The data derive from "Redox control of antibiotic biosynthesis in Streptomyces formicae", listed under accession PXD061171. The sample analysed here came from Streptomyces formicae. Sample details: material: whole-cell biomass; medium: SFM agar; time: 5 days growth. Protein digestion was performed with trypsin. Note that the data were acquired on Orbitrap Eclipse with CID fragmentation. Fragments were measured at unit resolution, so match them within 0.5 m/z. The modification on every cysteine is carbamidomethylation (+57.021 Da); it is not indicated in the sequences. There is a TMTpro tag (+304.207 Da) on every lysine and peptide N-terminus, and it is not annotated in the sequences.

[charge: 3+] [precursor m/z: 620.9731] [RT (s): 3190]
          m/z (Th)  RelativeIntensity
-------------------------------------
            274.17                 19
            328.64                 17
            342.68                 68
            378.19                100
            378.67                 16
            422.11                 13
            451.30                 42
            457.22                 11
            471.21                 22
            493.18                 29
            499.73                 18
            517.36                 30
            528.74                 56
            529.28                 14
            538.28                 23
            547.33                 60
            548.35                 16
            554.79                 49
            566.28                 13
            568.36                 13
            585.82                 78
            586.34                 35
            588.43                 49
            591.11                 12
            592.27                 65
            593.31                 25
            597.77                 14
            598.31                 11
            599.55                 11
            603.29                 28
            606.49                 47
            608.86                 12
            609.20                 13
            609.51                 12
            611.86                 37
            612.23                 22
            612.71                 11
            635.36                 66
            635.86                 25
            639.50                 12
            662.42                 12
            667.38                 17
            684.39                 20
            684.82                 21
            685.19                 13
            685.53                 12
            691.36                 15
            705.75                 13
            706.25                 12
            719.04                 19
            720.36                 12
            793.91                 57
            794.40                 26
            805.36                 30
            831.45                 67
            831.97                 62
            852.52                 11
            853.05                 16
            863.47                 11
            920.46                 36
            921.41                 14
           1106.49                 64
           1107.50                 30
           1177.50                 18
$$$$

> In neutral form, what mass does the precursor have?
Applying (m/z − 1.00728) × 3 yields 1859.897 Da.

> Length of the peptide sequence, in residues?
Residue count: 14.

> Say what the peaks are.
422.11 [y3 +SCR] | 493.18 [y4 +A] | 592.27 [y5 +V] | 691.36 [y6 +V] | 805.36 [y7 +N] | 920.46 [y8 +D] | 1106.49 [y9 +W] | 1177.50 [y10 +A] | 547.33 [b3 +GGQ] | 684.39 [b4 +H] | 342.68 [b4^2] | 378.19 [b5^2 +A] | 471.21 [b6^2 +W] | 528.74 [b7^2 +D] | 585.82 [b8^2 +N] | 635.36 [b9^2 +V] | 684.82 [b10^2 +V] | 720.36 [b11^2 +A] | 667.38 [b4-NH3] | 548.35 [b3 isotope] | 593.31 [y5 isotope] | 921.41 [y8 isotope] | 1107.50 [y9 isotope]

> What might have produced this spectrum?
* GGQHAWDNVVASCR	very strong